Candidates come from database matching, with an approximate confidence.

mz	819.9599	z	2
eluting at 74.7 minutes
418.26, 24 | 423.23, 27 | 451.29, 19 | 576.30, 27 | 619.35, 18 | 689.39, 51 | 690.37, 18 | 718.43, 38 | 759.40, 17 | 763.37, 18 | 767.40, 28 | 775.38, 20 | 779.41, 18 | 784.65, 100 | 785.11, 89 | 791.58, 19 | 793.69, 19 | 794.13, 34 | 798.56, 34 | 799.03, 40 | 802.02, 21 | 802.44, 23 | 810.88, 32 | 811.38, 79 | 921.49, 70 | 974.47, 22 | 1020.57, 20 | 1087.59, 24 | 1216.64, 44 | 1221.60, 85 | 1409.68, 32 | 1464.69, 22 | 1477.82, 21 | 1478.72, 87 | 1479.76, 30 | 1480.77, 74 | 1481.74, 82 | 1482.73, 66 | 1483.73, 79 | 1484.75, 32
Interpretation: (tmtpro)-LNSVGAQIETFR
Match confidence: secure
Chemical formula: C66[13C]7H120N18[15N]2O22; Calculated monoisotopic mass: 1637.9062 Da; Bonds covered: 7 of 11; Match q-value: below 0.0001; Protein's organism: Streptomyces formicae; Residues whose order the peaks leave open: N2-S3, G5-Q7, T10-F11
Fragment assignments: {"b_1": 418.26, "y_3": 423.23, "b_3": 619.35, "b_4": 718.43, "b_5 or y_6-H2O": 775.38, "prec-H2O++": 810.88, "y_8": 921.49, "b_7": 974.47, "y_9": 1020.57, "b_8": 1087.59, "b_9": 1216.64, "y_11": 1221.60, "b_11": 1464.69}

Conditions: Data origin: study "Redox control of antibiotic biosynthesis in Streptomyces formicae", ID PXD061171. Sample species: Streptomyces formicae. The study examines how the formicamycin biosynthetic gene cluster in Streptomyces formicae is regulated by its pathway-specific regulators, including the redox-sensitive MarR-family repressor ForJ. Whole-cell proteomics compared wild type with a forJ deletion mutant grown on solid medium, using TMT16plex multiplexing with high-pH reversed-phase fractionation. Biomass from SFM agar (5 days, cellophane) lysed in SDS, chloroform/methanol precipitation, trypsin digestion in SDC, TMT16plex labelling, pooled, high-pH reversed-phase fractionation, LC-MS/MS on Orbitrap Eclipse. Conditions of this sample: material: whole-cell biomass; medium: SFM agar; time: 5 days growth. Digested with trypsin. Fragmentation was carried out by CID, with Orbitrap Eclipse as the instrument. Expect fragment mass errors of up to 0.5 m/z.